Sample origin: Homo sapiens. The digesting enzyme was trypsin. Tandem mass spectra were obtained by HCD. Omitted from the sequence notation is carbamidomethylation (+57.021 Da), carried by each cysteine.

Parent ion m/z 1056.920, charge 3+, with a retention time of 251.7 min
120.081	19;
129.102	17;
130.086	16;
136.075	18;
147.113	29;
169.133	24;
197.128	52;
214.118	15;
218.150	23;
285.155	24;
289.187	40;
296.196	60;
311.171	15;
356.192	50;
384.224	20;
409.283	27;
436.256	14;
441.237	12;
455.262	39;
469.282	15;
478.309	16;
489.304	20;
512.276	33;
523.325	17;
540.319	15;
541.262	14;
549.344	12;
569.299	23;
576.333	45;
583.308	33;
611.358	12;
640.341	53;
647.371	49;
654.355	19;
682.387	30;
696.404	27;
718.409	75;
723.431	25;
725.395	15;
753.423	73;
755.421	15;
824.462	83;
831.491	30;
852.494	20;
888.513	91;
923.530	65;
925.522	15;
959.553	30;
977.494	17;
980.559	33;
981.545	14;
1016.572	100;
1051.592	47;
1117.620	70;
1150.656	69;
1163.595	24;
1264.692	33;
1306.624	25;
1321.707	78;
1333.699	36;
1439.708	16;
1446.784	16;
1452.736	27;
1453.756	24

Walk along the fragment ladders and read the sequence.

At charge 3+, a precursor m/z of 1056.920 gives a neutral mass of 3167.738 Da.

y series read C-terminus first; origin at water plus a proton (19.018):
y1 147.113: +128.095 = K
y2 218.150: +71.037 = A
y3 289.187: +71.037 = A
y5 489.304: +200.117 = a mass that would fit L/I + S, or T + V
y6 576.333: +87.029 = S
y7 647.371: +71.038 = A
y8 718.409: +71.038 = A
y9 831.491: +113.082 = L/I
y10 888.513: +57.022 = G
y11 959.553: +71.040 = A
y12 1016.572: +57.019 = G
y13 1117.620: +101.048 = T
y14 1264.692: +147.072 = F
y15 1321.707: +57.015 = G
y16 1452.736: +131.029 = M
Last y ion to MH+: 1716.01 = an unread stretch

The b series is read from the N-terminus and starts from a proton (1.007):
b ion 214.118: +213.111 = a mass that would fit G + R, or N + V
b ion 285.155: +71.037 = A
b ion 356.192: +71.037 = A
b ion 455.262: +99.070 = V
b ion 512.276: +57.014 = G
b ion 569.299: +57.023 = G
b ion 640.341: +71.042 = A
b ion 753.423: +113.082 = L/I
b ion 824.462: +71.039 = A
b ion 923.530: +99.068 = V
b ion 980.559: +57.029 = G
b ion 1051.592: +71.033 = A
b ion 1150.656: +99.064 = V

Joining the ladders at b 1150.656 and y 1452.736: 566.36 = an unread stretch

Putting the steps together: (213.111 Da)AAVGGALAVGAV(566.36 Da)MGFTGAGLAAS(200.117 Da)AAK. This is not a full sequence. L is written for L/I.

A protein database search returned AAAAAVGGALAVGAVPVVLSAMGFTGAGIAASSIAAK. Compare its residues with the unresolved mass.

Gap 213.111 -> AAA (213.111)
Gap 566.36 -> PVVLSA (566.343)
Gap 200.117 -> SI (200.116)
The whole peptide comes to 3167.738 Da, against 3167.738 measured.

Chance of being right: 99%
What each peak is:
1016.572,y12
888.513,y10
824.462,b11
1321.707,y15
718.409,y8
753.423,b10
1117.620,y13
1150.656,b15
923.530,b12
296.196,int(VPV)
640.341,b9
197.128,int(VP)
356.192,b5
647.371,y7
1051.592,b14
576.333,y6
289.187,y3
455.262,b6
512.276,b7
1264.692,y14
980.559,b13
831.491,y9
959.553,y11
147.113,y1
409.283,int(PVVL)
1452.736,y16
169.133,int(VP-CO)
285.155,b4
218.150,y2
569.299,b8
489.304,y5
120.081,imm. F
129.102,y1-H2O
130.086,y1-NH3
214.118,b3